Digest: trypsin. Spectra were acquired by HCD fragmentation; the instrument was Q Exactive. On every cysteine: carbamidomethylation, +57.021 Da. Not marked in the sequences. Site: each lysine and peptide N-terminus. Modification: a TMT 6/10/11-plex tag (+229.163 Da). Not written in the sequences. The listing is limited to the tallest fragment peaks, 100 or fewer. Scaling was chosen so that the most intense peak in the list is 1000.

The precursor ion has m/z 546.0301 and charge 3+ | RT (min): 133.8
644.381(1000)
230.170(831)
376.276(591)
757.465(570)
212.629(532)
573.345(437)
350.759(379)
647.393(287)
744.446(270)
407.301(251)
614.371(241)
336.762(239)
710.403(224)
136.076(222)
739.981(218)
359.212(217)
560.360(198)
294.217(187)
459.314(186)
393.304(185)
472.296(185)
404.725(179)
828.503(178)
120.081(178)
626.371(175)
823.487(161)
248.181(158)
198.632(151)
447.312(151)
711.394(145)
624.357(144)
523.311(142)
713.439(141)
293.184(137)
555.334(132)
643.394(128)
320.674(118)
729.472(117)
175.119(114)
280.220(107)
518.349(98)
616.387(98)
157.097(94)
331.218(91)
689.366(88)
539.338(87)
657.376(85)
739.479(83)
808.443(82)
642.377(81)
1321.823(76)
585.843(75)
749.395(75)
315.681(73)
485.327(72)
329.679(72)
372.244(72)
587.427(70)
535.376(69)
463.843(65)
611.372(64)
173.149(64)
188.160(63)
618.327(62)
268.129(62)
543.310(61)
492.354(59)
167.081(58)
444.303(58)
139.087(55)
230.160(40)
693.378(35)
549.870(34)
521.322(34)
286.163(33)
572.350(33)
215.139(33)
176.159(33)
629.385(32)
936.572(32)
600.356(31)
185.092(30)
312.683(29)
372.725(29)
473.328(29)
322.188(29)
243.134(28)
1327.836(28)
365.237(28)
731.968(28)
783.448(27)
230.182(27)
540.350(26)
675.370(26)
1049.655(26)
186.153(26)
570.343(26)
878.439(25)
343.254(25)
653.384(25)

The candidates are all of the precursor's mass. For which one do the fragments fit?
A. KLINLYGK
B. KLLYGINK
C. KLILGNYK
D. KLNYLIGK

C.

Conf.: 0.99
Assigned peaks: Y immonium = 136.08; tag ion = 230.17; b(1)++ = 294.22; b(2)++ = 350.76; y(1)+ = 376.28; b(3)++ = 407.30; b(4)++ = 463.84; b(5)++ = 492.35; y(2)+ = 539.34; parent-NH3+++ = 540.35; b(1)+ = 587.43; y(3)+ = 653.38; y(4)-NH3+ = 693.38; y(4)+ = 710.40; y(5)+ = 823.49; y(6)+ = 936.57; y(7)+ = 1049.66
Another precursor seems to contribute: EITALAPSTM[Oxidation]K [z=3] - b(2)+ = 472.30; y(2)+ = 523.31; b(3)+ = 573.35; y(3)+ = 624.36; b(4)+ = 644.38; y(4)+ = 711.39; b(5)+ = 757.47; y(5)+ = 808.44; b(6)+ = 828.50